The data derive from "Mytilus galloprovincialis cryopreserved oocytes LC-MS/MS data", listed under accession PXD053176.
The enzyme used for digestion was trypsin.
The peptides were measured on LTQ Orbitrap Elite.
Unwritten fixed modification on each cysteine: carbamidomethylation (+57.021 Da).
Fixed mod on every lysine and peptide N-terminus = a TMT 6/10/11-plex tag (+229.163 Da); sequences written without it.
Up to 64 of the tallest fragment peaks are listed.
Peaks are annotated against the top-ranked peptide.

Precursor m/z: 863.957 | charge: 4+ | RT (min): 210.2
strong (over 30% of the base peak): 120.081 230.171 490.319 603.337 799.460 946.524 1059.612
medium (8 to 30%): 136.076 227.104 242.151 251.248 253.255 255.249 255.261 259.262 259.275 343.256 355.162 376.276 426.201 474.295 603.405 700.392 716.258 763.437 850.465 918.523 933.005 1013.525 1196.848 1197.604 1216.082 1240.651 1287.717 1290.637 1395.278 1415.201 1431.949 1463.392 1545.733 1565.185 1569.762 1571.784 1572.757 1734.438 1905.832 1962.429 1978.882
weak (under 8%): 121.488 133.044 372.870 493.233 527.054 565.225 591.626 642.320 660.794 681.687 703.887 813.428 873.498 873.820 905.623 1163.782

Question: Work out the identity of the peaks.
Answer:
m/z 799.46: b5
m/z 946.52: b6
m/z 120.08: imm F
m/z 1059.61: b7
m/z 230.17: tag ion
m/z 603.34: b3
m/z 490.32: y2
m/z 1287.72: b9
m/z 1013.53: y6
m/z 850.47: y5
m/z 136.08: imm Y
m/z 355.16: internal-PEQ
m/z 376.28: y1
m/z 603.41: y3
m/z 426.20: internal-PEQA
m/z 1240.65: y9
m/z 227.10: internal-EP
m/z 343.26: b1
m/z 763.44: y4
m/z 242.15: internal-IQ
m/z 474.30: b2
m/z 1197.60: y19++
m/z 700.39: b4
m/z 133.04: imm C(cam)

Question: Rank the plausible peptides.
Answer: IMEPVFLVEIQCPEQAVGGIYSCLNK - high

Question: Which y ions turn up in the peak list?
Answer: y1, y2, y3, y4, y5, y6, y9 and y19.

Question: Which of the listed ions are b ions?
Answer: b1, b2, b3, b4, b5, b6, b7 and b9.

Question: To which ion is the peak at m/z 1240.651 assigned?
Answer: At m/z 1240.651 the ion is y9, which denotes the last 9 residues (GGIYSCLNK), charge 1+.

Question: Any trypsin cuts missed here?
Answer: Count: 0.